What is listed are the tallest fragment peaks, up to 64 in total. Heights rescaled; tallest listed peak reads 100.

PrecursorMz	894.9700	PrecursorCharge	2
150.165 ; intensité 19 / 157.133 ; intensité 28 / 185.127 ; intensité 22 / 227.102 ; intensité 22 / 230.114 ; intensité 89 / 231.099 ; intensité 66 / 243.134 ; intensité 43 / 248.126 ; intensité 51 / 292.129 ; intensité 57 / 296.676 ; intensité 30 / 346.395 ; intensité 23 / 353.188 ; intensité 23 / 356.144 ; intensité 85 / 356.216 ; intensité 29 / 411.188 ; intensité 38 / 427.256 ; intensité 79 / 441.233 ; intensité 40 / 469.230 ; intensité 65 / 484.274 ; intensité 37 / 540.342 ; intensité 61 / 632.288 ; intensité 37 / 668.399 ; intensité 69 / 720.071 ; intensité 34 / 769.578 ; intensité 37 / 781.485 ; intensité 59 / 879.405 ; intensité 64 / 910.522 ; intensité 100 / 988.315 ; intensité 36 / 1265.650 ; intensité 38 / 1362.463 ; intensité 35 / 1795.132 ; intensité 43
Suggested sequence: ALLELQLEPEELYQT
Confidence in the match: 0.99
Alternatives: -
Modifications: none; Formula: C81H129N17O28; Mass error: +3.4 ppm; Intensity explained: 76%; Bonds covered: 9 of 14; Protein: Elongation factor 2 (EEF2, P13639); Protein positions: 163-177; Species: Homo sapiens; Precursor neutral mass: 1787.925 Da; Termini: one end was not made by the enzyme
Peak assignments:
157.133: a2
185.127: b2
227.102: internal EP
230.114: y2-H2O
231.099: y2-NH3
243.134: internal LE
248.126: y2
292.129: internal YQ
356.144: internal EPE
356.216: internal LLE
411.188: y3
427.256: b4
469.230: internal LEPE
484.274: internal LELQ
540.342: b5
668.399: b6
781.485: b7
879.405: y7
910.522: b8
1265.650: b11

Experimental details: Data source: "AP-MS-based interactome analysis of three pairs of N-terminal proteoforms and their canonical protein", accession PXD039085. The biological material was derived from Homo sapiens. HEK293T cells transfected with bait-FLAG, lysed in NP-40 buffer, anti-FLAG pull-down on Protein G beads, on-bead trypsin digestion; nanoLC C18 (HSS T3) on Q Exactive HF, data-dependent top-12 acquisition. Sample conditions: strain: HEK293T; material: cells (anti-FLAG pull-down from lysate); treatment: bait PAIP1-FLAG canonical (full-length). Proteolytic enzyme: trypsin. Fragmentation: HCD; instrument: Q Exactive HF.